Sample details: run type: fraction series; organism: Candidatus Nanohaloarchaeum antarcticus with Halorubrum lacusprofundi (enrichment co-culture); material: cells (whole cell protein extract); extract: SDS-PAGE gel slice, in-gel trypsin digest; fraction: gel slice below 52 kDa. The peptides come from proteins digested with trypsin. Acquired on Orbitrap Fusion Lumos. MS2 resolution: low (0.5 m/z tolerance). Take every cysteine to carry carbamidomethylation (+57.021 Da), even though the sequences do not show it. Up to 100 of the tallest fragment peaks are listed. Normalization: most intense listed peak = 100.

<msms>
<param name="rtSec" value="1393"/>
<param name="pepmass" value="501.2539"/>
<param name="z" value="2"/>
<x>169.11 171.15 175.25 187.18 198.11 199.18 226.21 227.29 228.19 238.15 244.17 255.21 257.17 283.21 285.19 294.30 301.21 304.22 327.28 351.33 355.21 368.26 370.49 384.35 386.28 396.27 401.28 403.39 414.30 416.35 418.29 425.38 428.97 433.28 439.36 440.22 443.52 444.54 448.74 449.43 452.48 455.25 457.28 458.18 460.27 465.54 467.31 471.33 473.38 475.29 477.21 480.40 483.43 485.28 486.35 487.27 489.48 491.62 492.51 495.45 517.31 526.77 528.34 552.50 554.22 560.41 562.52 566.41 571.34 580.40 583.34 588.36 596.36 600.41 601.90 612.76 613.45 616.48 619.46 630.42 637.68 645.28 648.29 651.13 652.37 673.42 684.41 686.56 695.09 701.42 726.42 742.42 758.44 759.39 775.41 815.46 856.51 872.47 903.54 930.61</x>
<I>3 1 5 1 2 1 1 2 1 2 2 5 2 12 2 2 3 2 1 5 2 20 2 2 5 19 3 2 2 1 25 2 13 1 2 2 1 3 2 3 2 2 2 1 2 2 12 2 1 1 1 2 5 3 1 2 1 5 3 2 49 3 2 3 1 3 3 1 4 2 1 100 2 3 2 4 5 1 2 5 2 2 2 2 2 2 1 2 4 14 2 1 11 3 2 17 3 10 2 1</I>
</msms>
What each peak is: 175.25 is y1 | 304.22 is y2 | 418.29 is y3 | 517.31 is y4 | 588.36 is y5 | 701.42 is y6 | 758.44 is y7 | 815.46 is y8 | 872.47 is y9 | 301.21 is b4 | 414.30 is b5 | 485.28 is b6 | 401.28 is y3-NH3 | 571.34 is y5-NH3 | 169.11 is b2-H2O | 283.21 is b4-H2O | 396.27 is b5-H2O | 467.31 is b6-H2O | 386.28 is a5 | 457.28 is a6 | 759.39 is y7 iso1
Proposed peptides:
- EGGGLAVNER, 99%
Modified residues: none
Theoretical neutral mass: 1000.4938 Da
Precursor error: -0.5 ppm
Bond coverage: 9 of 9